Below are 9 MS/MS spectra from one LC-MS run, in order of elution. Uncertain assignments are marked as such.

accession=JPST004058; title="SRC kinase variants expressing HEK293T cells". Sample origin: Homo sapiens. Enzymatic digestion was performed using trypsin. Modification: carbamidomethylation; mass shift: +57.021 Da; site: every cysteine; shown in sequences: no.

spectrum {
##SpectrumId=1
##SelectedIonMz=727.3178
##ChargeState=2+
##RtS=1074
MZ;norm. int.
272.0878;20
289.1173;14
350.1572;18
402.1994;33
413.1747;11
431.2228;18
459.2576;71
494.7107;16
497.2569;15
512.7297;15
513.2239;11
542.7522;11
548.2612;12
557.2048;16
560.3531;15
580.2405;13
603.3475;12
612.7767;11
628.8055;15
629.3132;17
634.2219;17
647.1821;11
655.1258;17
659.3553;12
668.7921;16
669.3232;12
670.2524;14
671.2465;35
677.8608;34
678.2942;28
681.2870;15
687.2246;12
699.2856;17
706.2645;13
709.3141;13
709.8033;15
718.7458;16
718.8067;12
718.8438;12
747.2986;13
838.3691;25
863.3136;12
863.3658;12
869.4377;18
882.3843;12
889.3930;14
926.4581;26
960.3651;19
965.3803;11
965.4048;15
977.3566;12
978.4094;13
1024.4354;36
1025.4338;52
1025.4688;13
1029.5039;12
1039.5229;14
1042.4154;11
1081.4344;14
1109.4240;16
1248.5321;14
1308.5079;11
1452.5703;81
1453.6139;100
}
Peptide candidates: {"GGDSIGET[Phospho]PTPGASK": "medium", "GGDSIGETPT[Phospho]PGASK": "very low"}
The site of the modification is ambiguous.
Taxon: Homo sapiens
Assigned peaks, assuming the first:
459.2576 y5
512.7297 y10^2
612.7767 y12^2
699.2856 b8-H3PO4
718.8067 parent-NH3^2
838.3691 y8
869.4377 y9-H3PO4
926.4581 y10-H3PO4
977.3566 b10-H2O
1024.4354 y10
1453.6139 parent

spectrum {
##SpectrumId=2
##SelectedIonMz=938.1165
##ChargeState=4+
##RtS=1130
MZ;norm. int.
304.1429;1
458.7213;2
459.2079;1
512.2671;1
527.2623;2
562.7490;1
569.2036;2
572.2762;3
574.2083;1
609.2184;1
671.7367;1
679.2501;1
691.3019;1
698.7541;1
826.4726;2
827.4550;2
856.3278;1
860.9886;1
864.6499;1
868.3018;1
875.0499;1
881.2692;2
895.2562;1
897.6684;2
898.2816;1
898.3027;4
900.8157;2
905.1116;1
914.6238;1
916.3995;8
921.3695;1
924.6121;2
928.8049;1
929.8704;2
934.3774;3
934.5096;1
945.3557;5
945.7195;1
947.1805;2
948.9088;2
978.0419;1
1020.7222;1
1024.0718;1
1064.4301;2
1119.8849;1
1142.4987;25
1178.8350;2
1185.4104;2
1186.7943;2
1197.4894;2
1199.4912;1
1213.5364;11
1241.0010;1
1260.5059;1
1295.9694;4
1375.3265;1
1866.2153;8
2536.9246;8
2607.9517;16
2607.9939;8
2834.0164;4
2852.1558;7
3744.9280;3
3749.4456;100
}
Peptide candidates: {"QRS[Phospho]DDESPSTSSGSS[Phospho]DADQRDPAAPEPEEQEER": "very low", "QRS[Phospho]DDESPSTSSGS[Phospho]SDADQRDPAAPEPEEQEER": "very low", "QRS[Phospho]DDESPS[Phospho]TSSGSSDADQRDPAAPEPEEQEER": "very low", "QRS[Phospho]DDESPSTSS[Phospho]GSSDADQRDPAAPEPEEQEER": "very low"}
The site of the modification is ambiguous.
Assigned peaks, assuming the first:
562.7490 y9-H2O^2
679.2501 b12^2
698.7541 b13-H2O^2
881.2692 b7-NH3
898.3027 b7
916.3995 y7
945.3557 b26^3
1020.7222 b28^3
1142.4987 y9
1213.5364 y10
1295.9694 b24-NH3^2
2536.9246 b23
2607.9517 b24
2834.0164 b26
2852.1558 y26
3749.4456 parent

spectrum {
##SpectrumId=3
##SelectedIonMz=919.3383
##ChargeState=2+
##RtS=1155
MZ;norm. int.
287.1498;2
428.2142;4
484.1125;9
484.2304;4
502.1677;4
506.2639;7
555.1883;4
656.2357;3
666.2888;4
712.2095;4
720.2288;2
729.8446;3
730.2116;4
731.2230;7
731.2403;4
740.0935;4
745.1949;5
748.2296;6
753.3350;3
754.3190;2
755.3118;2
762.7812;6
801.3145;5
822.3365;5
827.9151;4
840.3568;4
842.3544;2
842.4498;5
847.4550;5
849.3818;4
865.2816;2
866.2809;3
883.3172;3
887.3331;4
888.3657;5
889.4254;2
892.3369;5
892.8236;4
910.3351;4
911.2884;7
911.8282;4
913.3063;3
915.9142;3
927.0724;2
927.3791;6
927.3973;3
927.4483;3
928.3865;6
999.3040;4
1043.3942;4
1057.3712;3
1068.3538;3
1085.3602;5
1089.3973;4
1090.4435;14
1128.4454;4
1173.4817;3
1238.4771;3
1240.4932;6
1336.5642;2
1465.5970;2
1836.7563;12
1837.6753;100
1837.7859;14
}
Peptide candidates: {"EY[Phospho]EVM[Oxidation]YSSSCETTR": "high"}
Mods: phosphorylation on Y2 and oxidation on M5
Taxon: Homo sapiens
Assigned peaks:
484.1125 b3-H2O
506.2639 y4
666.2888 y5
720.2288 a5
730.2116 b5-H2O
748.2296 b5
822.3365 y7-H2O
840.3568 y7
910.3351 parent-H2O^2
911.2884 b6
927.3791 y8
928.3865 y8 M+1
1085.3602 b8
1090.4435 y9
1173.4817 y10-CH4SO
1336.5642 y11
1465.5970 y12
1837.6753 parent

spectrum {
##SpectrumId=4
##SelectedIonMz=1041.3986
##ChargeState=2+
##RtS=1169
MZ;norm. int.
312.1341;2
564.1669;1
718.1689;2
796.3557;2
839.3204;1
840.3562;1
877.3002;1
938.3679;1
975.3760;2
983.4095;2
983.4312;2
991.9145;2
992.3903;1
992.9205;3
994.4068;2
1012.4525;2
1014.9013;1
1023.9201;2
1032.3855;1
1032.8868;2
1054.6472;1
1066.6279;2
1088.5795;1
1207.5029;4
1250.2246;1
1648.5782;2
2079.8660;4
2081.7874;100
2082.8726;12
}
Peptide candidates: {"SHSPSS[Phospho]PDPDTPS[Phospho]PVGDSR": "very low", "SHSPSS[Phospho]PDPDT[Phospho]PSPVGDSR": "very low", "SHSPS[Phospho]SPDPDTPS[Phospho]PVGDSR": "very low"}
The site of the modification is ambiguous.
Assigned peaks, assuming the first:
312.1341 b3
992.3903 parent-H3PO4^2
1012.4525 y10-H3PO4
1032.3855 parent-H2O^2
1032.8868 parent-NH3^2
1207.5029 y11
1648.5782 b15
2081.7874 parent

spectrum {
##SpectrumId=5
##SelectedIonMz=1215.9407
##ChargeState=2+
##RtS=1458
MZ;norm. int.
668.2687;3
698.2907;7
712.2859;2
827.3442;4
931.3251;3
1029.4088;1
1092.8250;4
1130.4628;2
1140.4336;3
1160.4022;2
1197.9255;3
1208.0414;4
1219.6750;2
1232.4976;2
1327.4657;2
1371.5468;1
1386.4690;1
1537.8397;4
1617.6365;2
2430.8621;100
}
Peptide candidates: {"ETWDTAEEDS[Phospho]GTDSEYDESGK": "very low", "ETWDT[Phospho]AEEDSGTDSEYDESGK": "very low", "ET[Phospho]WDTAEEDSGTDSEYDESGK": "very low"}
The site of the modification is ambiguous.
Assigned peaks, assuming the first:
698.2907 y6
827.3442 y7
1029.4088 y9
1130.4628 y10
2430.8621 parent

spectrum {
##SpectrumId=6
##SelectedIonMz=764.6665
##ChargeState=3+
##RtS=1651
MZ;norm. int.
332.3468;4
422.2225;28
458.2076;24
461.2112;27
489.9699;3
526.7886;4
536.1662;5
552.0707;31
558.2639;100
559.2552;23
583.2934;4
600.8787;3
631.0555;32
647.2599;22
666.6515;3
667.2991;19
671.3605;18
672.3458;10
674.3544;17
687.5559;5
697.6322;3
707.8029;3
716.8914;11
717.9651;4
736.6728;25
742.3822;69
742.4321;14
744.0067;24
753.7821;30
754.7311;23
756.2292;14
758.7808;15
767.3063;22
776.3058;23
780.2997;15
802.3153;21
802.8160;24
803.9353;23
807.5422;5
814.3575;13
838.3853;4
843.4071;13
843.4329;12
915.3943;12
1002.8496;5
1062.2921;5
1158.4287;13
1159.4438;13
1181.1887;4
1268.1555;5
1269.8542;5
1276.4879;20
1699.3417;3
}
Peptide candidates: {"TPQQEETTY[Phospho]YQTALPGNDR": "medium", "TPQQEETTYY[Phospho]QTALPGNDR": "very low"}
The site of the modification is ambiguous.
Taxon: Homo sapiens
Assigned peaks, assuming the first:
422.2225 y8^2
461.2112 y4
558.2639 y5
671.3605 y6
742.3822 y7
814.3575 b7
843.4329 y8
915.3943 b8
1158.4287 b9

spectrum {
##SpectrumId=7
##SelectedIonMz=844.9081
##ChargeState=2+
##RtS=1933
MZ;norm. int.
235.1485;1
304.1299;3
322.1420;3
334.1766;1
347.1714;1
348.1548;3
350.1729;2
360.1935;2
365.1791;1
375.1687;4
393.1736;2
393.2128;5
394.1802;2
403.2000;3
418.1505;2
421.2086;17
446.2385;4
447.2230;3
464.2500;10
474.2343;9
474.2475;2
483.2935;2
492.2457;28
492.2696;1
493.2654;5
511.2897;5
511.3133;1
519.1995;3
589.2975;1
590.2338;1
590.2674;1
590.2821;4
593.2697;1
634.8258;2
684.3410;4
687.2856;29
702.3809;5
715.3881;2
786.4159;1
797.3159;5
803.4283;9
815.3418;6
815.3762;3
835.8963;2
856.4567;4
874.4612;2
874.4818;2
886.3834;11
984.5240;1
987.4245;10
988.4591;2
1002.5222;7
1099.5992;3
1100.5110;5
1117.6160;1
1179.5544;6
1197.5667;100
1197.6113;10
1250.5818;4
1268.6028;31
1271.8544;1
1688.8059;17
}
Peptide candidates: {"ASYVAPLTAQPATY[Phospho]R": "high"}
Mods: phosphorylation on Y14
Taxon: Homo sapiens
Assigned peaks:
304.1299 b3-H2O
322.1420 b3
334.1766 internal YVA
350.1729 internal SYV
393.2128 a4
403.2000 b4-H2O
418.1505 y2
421.2086 b4
464.2500 a5
474.2343 b5-H2O
492.2457 b5
511.2897 internal PLTAQ
519.1995 y3
589.2975 b6
590.2338 y4
590.2821 y10-H2O^2
684.3410 y12^2
687.2856 y5
702.3809 b7
803.4283 b8
815.3418 y6
835.8963 parent-H2O^2
856.4567 b9-H2O
874.4612 b9
886.3834 y7
984.5240 b10-H2O
987.4245 y8
1002.5222 b10
1100.5110 y9
1179.5544 y10-H2O
1197.5667 y10
1250.5818 y11-H2O
1268.6028 y11
1688.8059 parent

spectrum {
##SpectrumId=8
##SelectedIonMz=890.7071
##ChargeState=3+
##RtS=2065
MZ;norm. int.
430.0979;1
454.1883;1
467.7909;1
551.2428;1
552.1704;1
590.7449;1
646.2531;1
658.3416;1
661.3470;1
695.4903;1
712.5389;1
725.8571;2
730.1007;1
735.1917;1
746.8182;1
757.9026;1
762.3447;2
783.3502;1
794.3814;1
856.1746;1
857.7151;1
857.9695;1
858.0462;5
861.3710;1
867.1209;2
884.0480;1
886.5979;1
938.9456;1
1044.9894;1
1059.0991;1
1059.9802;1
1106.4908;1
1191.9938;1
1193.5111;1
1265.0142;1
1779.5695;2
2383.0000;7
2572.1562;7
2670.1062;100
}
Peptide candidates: {"TGEPS[Phospho]PPHDILHEPPDVVS[Phospho]DDEK": "low"}
Assigned peaks:
454.1883 b5-H3PO4
551.2428 b6-H3PO4
552.1704 b5
590.7449 y10^2
646.2531 y11-H2O^2
858.0462 parent-H3PO4^3
1059.9802 y18^2
1191.9938 y20^2
2383.0000 y20
2670.1062 parent

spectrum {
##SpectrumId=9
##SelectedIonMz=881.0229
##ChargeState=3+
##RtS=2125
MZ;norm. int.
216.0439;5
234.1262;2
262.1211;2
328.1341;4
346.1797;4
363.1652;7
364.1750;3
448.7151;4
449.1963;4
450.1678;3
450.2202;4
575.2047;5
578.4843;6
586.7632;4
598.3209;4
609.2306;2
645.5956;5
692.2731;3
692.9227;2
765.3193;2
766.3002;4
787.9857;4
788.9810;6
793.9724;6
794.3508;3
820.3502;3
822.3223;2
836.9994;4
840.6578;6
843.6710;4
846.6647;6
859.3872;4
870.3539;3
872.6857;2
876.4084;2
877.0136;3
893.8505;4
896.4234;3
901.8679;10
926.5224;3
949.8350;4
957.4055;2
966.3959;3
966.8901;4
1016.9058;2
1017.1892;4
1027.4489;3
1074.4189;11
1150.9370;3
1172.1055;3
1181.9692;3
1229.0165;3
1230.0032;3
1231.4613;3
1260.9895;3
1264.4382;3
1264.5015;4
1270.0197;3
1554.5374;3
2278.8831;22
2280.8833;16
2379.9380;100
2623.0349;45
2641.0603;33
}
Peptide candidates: {"NFTMDTESSVY[Phospho]NFEGEDYREK": "fairly high"}
Mods: phosphorylation on Y11
Taxon: Homo sapiens
Assigned peaks:
216.0439 Y(ph) immonium
234.1262 a2
262.1211 b2
363.1652 b3
448.7151 y7^2
586.7632 y9^2
609.2306 b5
692.2731 b6-H2O
896.4234 y7
901.8679 y14^2
966.3959 y15^2
966.8901 y15^2 M+1
1016.9058 y16^2
1074.4189 y17^2
1181.9692 y19-NH3^2
2278.8831 y18
2379.9380 y19
2641.0603 parent